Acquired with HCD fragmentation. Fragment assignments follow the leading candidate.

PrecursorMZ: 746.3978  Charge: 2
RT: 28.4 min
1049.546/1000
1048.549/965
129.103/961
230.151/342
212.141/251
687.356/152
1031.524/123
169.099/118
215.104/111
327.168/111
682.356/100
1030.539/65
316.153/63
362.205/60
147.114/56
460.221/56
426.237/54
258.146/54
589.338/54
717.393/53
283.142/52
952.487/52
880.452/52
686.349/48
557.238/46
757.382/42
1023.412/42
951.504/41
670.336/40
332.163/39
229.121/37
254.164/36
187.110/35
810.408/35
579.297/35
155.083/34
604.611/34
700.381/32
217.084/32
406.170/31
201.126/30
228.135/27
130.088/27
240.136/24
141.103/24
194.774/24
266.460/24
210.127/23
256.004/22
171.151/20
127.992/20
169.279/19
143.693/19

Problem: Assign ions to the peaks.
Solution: [(147.114, "y1"), (362.205, "y3"), (589.338, "y5"), (717.393, "y6"), (880.452, "y7"), (951.504, "y8"), (1048.549, "y9"), (215.104, "b2"), (316.153, "b3"), (129.103, "y1-H2O"), (130.088, "y1-NH3"), (258.146, "y2-NH3"), (1030.539, "y9-H2O"), (1031.524, "y9-NH3"), (426.237, "b4-H2O"), (187.110, "a2"), (332.163, "internal PAY"), (460.221, "internal PAYQ"), (687.356, "internal PAYQNL"), (1049.546, "y9 13C")]

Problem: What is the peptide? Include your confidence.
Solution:
1. VDTKPAYQNLSQK | firm